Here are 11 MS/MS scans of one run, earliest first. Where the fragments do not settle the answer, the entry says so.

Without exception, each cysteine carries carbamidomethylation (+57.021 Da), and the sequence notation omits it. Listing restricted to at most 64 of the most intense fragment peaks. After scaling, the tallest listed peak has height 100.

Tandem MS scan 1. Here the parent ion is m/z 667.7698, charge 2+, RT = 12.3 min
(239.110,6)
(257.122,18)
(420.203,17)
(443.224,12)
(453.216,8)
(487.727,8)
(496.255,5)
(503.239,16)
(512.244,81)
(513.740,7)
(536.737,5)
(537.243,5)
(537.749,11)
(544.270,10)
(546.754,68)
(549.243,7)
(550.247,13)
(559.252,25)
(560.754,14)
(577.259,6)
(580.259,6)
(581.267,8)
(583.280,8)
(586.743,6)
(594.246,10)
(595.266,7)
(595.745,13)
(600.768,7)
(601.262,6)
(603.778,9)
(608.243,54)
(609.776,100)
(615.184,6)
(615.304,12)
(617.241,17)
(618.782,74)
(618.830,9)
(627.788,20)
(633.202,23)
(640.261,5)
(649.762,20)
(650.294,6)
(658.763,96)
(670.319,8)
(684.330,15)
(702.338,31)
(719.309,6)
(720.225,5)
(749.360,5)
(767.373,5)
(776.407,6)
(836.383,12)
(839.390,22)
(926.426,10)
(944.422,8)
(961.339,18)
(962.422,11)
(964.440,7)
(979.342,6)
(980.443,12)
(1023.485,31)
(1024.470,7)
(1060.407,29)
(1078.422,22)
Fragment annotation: 658.763: precursor-H2O²⁺ | 512.244: y10²⁺ | 618.782: precursor-H3PO4²⁺ | 546.754: y11-H3PO4²⁺ | 608.243: b12²⁺ | 1023.485: y10 | 702.338: y7 | 1060.407: b11-H2O | 559.252: b12-H3PO4²⁺ | 633.202: b6 | 839.390: y8 | 1078.422: b11 | 961.339: b10-H2O | 257.122: y2 | 420.203: y8²⁺ | 503.239: y10-H2O²⁺ | 684.330: y7-H2O | 595.745: y11²⁺ | 615.304: y6 | 443.224: y4 | 980.443: b11-H3PO4 | 926.426: y9 | 544.270: y5 | 581.267: int. PSHSAT | 979.342: b10 | 239.110: y2-H2O | 615.184: b6-H2O | 586.743: y11-H2O²⁺ | 720.225: b7
Best hit: GSS(+79.97)PSHSATSVHT
Confidence in the match: almost certain, 99%

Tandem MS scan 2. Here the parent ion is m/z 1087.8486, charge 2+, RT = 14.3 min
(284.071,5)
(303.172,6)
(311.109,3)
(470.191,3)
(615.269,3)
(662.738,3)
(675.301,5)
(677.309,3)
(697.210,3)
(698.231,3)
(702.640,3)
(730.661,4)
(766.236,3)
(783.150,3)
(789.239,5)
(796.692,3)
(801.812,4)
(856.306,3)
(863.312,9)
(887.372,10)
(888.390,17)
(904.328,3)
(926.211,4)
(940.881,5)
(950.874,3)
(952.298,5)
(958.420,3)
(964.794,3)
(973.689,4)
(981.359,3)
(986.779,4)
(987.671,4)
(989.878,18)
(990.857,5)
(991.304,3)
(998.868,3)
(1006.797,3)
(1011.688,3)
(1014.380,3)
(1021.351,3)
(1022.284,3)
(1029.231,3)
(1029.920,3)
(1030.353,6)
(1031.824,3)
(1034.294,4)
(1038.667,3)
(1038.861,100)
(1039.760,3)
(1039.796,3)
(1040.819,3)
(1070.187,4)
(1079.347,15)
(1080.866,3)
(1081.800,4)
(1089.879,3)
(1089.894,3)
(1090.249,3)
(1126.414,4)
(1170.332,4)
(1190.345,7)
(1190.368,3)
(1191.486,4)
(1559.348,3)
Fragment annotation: 1038.861: precursor-H3PO4²⁺ | 1079.347: precursor-NH3²⁺ | 887.372: y9 | 1190.345: b10-H3PO4 | 303.172: y3 | 675.301: y7 | 952.298: b8-H3PO4 | 958.420: y10 | 470.191: b4-H3PO4 | 697.210: b5 | 766.236: b6-H3PO4
Best hit: RES(+79.97)DES(+79.97)GES(+79.97)APDEGGEGAR
Confidence in the match: highly likely, 85%
Alternative assignments: another sequence or form (less likely, 15%)

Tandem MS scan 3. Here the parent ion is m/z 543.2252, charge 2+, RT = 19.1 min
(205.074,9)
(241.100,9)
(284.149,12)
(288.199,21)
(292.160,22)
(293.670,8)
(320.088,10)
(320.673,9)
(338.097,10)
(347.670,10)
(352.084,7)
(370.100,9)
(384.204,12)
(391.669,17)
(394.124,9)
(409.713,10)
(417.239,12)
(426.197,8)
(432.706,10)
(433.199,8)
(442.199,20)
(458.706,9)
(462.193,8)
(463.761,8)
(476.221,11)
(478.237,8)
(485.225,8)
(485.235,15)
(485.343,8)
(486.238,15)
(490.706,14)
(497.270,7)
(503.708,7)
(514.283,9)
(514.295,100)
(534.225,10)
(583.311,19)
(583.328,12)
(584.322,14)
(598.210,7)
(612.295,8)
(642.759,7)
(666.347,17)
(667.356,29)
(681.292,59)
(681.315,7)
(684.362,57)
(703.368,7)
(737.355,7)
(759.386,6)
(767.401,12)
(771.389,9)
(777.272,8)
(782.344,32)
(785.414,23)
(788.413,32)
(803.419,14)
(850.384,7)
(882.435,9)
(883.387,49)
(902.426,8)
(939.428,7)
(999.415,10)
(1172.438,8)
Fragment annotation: 514.295: y4 | 681.292: y5 | 684.362: y6-H3PO4 | 883.387: y7 | 782.344: y6 | 785.414: y7-H3PO4 | 292.160: y5-H3PO4²⁺ | 288.199: y2 | 442.199: y7²⁺ | 391.669: y6²⁺ | 490.706: y8-H2O²⁺ | 583.328: y5-H3PO4 | 417.239: y3 | 534.225: precursor-H2O²⁺ | 370.100: int. TTS(+79.97) | 433.199: y7-H2O²⁺ | 497.270: y4-NH3
Best hit: SDTTS(+79.97)PELR
Confidence in the match: almost certain, 99%

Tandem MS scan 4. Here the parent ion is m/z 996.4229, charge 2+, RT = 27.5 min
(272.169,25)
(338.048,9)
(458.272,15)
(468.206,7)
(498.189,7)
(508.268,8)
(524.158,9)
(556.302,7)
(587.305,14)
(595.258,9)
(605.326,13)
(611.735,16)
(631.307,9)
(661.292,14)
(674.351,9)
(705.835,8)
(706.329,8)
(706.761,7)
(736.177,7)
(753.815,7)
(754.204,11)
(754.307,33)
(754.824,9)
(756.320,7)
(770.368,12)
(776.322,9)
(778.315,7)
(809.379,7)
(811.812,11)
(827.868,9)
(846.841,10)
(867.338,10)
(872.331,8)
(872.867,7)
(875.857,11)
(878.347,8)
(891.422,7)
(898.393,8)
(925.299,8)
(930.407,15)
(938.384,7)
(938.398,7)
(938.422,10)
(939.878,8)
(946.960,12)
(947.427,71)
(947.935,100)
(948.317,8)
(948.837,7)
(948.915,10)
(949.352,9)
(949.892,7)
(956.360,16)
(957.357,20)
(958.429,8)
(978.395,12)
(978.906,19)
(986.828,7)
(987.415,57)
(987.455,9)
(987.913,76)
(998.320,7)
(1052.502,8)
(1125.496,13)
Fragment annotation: 947.935: precursor-H3PO4²⁺ M+1 | 987.913: precursor-NH3²⁺ | 947.427: precursor-H3PO4²⁺ | 987.415: precursor-H2O²⁺ | 754.307: y6 | 272.169: y2 | 956.360: y8 | 611.735: y10²⁺ | 458.272: y4 | 587.305: y5 | 770.368: b7 | 987.455: y9-H3PO4 | 753.815: y13²⁺ | 468.206: b4-H2O
Best hit: EIQN(+0.98)GNLHESDS(+79.97)ESVPR
Confidence in the match: more likely than not, 70%
Alternative assignments: EIQNGNLHESDS(+79.97)ESVPR at M+1 (less likely, 10%); another sequence or form (less likely, 20%)
The extra dalton could be deamidation or an isotope peak.

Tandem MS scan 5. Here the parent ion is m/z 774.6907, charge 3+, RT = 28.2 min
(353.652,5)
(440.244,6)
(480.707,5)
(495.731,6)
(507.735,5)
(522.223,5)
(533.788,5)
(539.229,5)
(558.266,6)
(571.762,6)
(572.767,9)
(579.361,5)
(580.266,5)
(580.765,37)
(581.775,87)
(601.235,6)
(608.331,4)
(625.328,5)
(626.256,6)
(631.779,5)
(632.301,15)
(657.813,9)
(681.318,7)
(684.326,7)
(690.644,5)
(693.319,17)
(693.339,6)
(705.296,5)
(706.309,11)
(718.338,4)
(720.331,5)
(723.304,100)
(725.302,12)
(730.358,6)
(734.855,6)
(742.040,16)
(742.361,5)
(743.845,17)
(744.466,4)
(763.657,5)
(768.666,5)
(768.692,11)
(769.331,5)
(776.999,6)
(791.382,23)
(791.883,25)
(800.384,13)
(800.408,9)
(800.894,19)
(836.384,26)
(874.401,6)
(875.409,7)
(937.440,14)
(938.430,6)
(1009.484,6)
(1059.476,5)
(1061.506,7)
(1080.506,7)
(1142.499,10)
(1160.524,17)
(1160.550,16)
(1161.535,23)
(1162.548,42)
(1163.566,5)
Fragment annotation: 723.304: y6 | 581.775: y11²⁺ | 1162.548: y11 | 580.765: b12²⁺ | 836.384: y7 | 791.883: b17-NH3²⁺ | 791.382: b17-H2O²⁺ | 1161.535: precursor²⁺ | 1160.524: b12 | 693.319: b15²⁺ | 743.845: b16²⁺ | 742.040: precursor-H3PO4³⁺ | 632.301: y12²⁺ | 937.440: y8 | 800.384: b17²⁺ | 706.309: b6 | 768.692: precursor-H2O³⁺ | 1142.499: b12-H2O | 572.767: y11-H2O²⁺ | 657.813: b14²⁺ | 684.326: b15-H2O²⁺ | 626.256: y5 | 571.762: b12-H2O²⁺ | 874.401: b8 | 495.731: y9-H2O²⁺ | 705.296: y6-H2O | 625.328: y6-H3PO4 | 1059.476: b11
Best hit: VNHEPEPAGGATPGATLPKS(+79.97)PSQ
Confidence in the match: more likely than not, 75%
Alternative assignments: VNHEPEPAGGATPGATLPKSPS(+79.97)Q (less likely, 15%)
These differ only in where the modification sits.

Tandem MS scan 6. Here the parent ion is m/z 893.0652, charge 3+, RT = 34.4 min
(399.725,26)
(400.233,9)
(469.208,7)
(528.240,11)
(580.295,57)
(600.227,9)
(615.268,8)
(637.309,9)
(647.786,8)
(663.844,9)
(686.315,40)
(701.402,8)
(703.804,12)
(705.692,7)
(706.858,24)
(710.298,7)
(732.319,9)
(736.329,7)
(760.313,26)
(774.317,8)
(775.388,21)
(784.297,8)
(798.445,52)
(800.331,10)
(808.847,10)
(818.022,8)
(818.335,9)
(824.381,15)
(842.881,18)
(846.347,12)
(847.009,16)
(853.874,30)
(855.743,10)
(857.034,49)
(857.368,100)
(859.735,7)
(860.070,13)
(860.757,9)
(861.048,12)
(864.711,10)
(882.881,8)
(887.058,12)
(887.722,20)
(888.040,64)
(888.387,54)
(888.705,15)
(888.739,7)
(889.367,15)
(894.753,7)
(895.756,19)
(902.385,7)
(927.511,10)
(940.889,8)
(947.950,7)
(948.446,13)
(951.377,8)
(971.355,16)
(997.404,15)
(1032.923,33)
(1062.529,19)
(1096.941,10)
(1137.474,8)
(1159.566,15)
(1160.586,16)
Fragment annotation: 798.445: y8 | 399.725: y8²⁺ | 706.858: y14²⁺ | 860.070: precursor-H3PO4³⁺ M+1 | 800.331: b8 | 600.227: b6 | 701.402: y7 | 859.735: precursor-H3PO4³⁺
Best hit: DQPDGSSLS(+79.97)PAQSPSQSQPPAASSLR at M+2
Confidence in the match: less likely, 20%
Alternative assignments: DQPDGSSLSPAQSPSQS(+79.97)QPPAASSLR at M+2 (less likely, 5%); DQPDGSSLSPAQS(+79.97)PSQSQPPAASSLR at M+2 (less likely, 5%); another sequence or form (more likely than not, 70%)
These differ only in where the modification sits.

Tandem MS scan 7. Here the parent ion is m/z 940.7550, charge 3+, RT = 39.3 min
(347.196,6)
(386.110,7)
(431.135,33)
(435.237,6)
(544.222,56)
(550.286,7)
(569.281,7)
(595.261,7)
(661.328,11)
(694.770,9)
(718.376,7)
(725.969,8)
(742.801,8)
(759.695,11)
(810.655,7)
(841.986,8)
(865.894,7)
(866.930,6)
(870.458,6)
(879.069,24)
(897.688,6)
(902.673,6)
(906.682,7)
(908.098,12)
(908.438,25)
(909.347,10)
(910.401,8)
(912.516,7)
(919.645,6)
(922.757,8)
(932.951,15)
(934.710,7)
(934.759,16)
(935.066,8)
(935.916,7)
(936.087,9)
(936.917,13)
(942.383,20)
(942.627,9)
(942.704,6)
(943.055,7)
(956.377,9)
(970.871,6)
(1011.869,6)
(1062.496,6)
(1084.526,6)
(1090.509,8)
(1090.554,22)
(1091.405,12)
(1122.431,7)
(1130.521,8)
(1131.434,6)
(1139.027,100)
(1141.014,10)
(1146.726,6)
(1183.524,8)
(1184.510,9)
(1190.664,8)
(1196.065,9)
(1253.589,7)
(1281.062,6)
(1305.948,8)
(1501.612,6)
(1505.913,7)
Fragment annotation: 1139.027: y20²⁺ | 544.222: b5 | 431.135: b4 | 908.438: precursor-H3PO4³⁺ M+1 | 934.759: precursor-H2O³⁺ | 932.951: y16²⁺ | 908.098: precursor-H3PO4³⁺ | 1184.510: b11 | 956.377: b9 | 1090.509: y19²⁺ | 1130.521: y20-NH3²⁺ | 1183.524: y10 | 1281.062: b23²⁺ | 866.930: y15-NH3²⁺
Best hit: GEEDLPGEEDLPEVKPKS(+79.97)EEEGSLK
Confidence in the match: about even, 50%
Alternative assignments: GEEDLPGEEDLPEVKPKSEEEGS(+79.97)LK (less likely, 35%); another sequence or form (less likely, 15%)
These differ only in where the modification sits.

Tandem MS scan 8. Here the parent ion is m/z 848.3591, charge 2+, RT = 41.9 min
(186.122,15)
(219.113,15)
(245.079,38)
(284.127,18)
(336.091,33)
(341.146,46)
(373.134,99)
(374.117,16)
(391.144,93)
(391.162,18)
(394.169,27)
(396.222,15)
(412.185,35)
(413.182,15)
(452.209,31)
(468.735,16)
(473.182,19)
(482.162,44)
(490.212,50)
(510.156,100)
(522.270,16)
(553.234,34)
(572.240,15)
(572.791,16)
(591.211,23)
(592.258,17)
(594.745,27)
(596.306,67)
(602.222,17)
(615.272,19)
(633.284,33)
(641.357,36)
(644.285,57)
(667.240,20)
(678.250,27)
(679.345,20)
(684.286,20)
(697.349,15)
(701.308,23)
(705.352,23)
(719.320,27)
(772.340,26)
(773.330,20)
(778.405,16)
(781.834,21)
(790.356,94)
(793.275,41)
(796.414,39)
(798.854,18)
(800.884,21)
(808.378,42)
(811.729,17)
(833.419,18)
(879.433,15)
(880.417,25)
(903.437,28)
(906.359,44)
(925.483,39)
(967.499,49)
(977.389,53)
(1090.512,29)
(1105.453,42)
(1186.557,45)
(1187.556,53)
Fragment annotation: 510.156: b5 | 373.134: y3-H2O | 790.356: y7 | 391.144: y3 | 596.306: int. PADIAQ | 1187.556: y11 M+1 | 977.389: b10 | 490.212: y4 | 341.146: b4-H3PO4 | 1186.557: y11 | 482.162: a5 | 906.359: b9 | 808.378: b9-H3PO4 | 1105.453: b11 | 793.275: b8 | 245.079: y2-H2O | 412.185: b5-H3PO4 | 903.437: y8 | 678.250: b7 | 719.320: y6 | 772.340: y7-H2O | 701.308: y6-H2O | 773.330: y7-NH3 | 473.182: y4-NH3 | 374.117: y3-NH3
Best hit: SSS(+79.97)PAPADIAQTVQED
Confidence in the match: more likely than not, 65%
Alternative assignments: SS(+79.97)SPAPADIAQTVQED (less likely, 15%); S(+79.97)SSPAPADIAQTVQED (less likely, 15%)
These differ only in where the modification sits.

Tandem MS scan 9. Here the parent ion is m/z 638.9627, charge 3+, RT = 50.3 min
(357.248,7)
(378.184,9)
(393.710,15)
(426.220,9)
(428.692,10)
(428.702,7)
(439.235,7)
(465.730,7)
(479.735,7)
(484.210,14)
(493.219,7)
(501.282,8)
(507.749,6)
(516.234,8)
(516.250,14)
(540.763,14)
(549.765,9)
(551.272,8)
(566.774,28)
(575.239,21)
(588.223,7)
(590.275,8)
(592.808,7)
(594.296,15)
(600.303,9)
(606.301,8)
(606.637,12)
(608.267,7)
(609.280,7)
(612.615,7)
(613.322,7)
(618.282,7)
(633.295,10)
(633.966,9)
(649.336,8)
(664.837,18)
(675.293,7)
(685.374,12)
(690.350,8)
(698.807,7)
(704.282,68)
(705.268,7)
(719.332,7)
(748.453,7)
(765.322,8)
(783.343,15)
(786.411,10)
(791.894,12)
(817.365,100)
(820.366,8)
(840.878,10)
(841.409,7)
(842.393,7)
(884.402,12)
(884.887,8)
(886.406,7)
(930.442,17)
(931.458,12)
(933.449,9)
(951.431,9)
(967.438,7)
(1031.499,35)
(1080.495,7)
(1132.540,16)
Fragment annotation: 817.365: y6 | 704.282: y5 | 1031.499: y8 | 566.774: y9²⁺ | 575.239: y4 | 664.837: y11²⁺ | 930.442: y7 | 1132.540: y9 | 393.710: b8-H3PO4²⁺ | 783.343: b7 | 516.250: y8²⁺ | 484.210: b9-H2O²⁺ | 540.763: b10-H2O²⁺ | 685.374: b7-H3PO4 | 791.894: y14-H3PO4²⁺ | 840.878: y14²⁺ | 786.411: b8-H3PO4 | 633.295: precursor-NH3³⁺ | 549.765: b10²⁺ | 765.322: b7-H2O | 606.301: b11²⁺ | 884.887: b15²⁺ | 1080.495: b10-H2O | 967.438: b9-H2O | 493.219: b9²⁺ | 465.730: y7²⁺
Best hit: FSGKS(+79.97)PVTTLLECMHK
Confidence in the match: highly likely, 95%

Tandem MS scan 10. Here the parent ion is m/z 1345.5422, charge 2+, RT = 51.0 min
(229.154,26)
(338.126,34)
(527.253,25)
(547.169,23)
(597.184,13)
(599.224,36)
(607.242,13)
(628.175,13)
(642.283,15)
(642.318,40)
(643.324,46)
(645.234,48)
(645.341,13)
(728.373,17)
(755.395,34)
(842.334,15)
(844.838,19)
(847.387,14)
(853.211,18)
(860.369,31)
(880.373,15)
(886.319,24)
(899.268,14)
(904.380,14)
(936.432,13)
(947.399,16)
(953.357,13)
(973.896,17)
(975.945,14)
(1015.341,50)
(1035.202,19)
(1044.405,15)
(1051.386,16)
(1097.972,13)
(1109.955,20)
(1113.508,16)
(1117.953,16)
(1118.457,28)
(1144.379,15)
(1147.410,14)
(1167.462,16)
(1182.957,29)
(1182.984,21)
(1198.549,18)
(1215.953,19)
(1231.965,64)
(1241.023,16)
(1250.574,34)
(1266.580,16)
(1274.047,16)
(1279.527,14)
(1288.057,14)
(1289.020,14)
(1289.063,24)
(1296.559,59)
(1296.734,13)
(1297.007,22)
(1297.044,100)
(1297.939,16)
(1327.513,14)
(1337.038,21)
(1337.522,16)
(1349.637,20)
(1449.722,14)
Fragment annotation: 1296.559: precursor-H3PO4²⁺ | 1015.341: b10-H3PO4 | 645.234: b6 | 642.318: y5 | 755.395: y6 | 1250.574: y10 | 1118.457: b20-H3PO4²⁺ M+1 | 229.154: y2 | 527.253: int. IHFE | 886.319: b9-H3PO4 | 1337.038: precursor-NH3²⁺ | 1349.637: y11 | 1117.953: b20-H3PO4²⁺ | 1113.508: y9 | 1044.405: b19-H3PO4²⁺ | 1144.379: b11-H3PO4
Best hit: VGEDEDGS(+79.97)DEEVVHNEDIHFEPI
Confidence in the match: almost certain, 99%

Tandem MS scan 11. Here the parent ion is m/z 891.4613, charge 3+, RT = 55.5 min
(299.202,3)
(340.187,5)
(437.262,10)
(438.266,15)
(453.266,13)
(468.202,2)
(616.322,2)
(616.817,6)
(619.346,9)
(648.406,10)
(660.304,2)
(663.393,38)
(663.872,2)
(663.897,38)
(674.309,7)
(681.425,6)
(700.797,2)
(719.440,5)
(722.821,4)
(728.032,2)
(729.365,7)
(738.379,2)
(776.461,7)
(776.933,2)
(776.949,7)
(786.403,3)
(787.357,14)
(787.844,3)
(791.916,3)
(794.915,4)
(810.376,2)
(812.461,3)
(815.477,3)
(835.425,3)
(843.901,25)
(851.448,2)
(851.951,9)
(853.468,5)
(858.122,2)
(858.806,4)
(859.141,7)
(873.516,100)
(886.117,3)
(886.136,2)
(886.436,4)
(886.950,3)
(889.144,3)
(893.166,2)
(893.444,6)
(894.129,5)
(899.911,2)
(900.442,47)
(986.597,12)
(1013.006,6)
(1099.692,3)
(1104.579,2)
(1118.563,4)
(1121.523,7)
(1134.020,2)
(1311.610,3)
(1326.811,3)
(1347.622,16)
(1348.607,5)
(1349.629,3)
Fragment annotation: 873.516: y9 | 900.442: b17²⁺ | 663.393: y13²⁺ | 663.897: y13²⁺ M+1 | 843.901: b16²⁺ | 1347.622: b13 | 438.266: y4 | 787.357: b15²⁺ | 453.266: int. PELL | 986.597: y10 | 648.406: y6 | 437.262: y9²⁺ | 859.141: precursor-H3PO4³⁺ M+1 | 674.309: b13²⁺ | 776.461: y8 | 1121.523: b11 | 681.425: b7 | 1013.006: b20²⁺ | 853.468: b9 | 719.440: y7 | 340.187: int. PEL | 794.915: b16-H3PO4²⁺ | 858.806: precursor-H3PO4³⁺ | 1099.692: y11 | 299.202: b3 | 738.379: b15-H3PO4²⁺ | 851.448: b17-H3PO4²⁺
Best hit: KGIPLATGDTS(+79.97)PEPELLPGAPLPPPK
Confidence in the match: more likely than not, 75%
Alternative assignments: KGIPLATGDT(+79.97)SPEPELLPGAPLPPPK (less likely, 15%)
These differ only in where the modification sits.

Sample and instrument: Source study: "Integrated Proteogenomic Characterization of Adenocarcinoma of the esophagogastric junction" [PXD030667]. Biological source: Homo sapiens. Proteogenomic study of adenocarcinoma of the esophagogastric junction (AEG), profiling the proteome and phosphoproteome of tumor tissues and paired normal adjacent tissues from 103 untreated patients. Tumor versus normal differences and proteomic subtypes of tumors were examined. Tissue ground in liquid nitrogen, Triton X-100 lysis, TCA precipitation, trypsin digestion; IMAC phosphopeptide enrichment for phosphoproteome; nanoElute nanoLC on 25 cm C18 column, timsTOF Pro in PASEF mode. Enzymatic digestion was performed using trypsin.